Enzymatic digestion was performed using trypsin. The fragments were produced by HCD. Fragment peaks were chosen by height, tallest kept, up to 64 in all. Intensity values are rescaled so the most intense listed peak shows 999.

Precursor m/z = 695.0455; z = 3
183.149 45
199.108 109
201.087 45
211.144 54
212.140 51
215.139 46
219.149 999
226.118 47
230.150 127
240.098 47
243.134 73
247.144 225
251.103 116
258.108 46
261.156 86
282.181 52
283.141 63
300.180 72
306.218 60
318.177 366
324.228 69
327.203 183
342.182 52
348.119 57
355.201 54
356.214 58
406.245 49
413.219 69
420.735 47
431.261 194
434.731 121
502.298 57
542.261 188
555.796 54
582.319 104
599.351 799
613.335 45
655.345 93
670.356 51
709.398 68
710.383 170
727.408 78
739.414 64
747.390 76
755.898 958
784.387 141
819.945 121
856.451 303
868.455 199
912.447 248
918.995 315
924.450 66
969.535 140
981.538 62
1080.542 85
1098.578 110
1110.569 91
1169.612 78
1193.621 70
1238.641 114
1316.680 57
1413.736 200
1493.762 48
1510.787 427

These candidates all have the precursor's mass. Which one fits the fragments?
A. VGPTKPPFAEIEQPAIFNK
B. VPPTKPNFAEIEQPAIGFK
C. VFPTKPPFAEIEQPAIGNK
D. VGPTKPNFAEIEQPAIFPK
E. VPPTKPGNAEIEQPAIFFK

(C)
Matched b and y ions: 2 for A, 0 for B, 18 for C, 1 for D and 0 for E.

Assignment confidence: confident
Assignments:
261.156 → y2+ +NK
318.177 → y3+ +G
431.261 → y4+ +I
502.298 → y5+ +A
599.351 → y6+ +P
300.180 → y6++
727.408 → y7+ +Q
856.451 → y8+ +E
969.535 → y9+ +I
1098.578 → y10+ +E
1169.612 → y11+ +A
1316.680 → y12+ +F
1413.736 → y13+ +P
1510.787 → y14+ +P
755.898 → y14++
819.945 → y15++ +K
918.995 → y17++ +PT
247.144 → b2+ +VF
582.319 → y6-NH3+
710.383 → y7-NH3+
1493.762 → y14-NH3+
747.390 → y14-NH3++
670.356 → b12-NH3++
219.149 → a2+
199.108 → int. PT
201.087 → int. AE
212.140 → int. TK-H2O
215.139 → int. EI-CO
226.118 → int. QP
230.150 → int. TK
240.098 → int. EQ-H2O
243.134 → int. EI
258.108 → int. EQ
282.181 → int. PAI
327.203 → int. PTK
342.182 → int. PPF
413.219 → int. PPFA
542.261 → int. PPFAE
655.345 → int. PPFAEI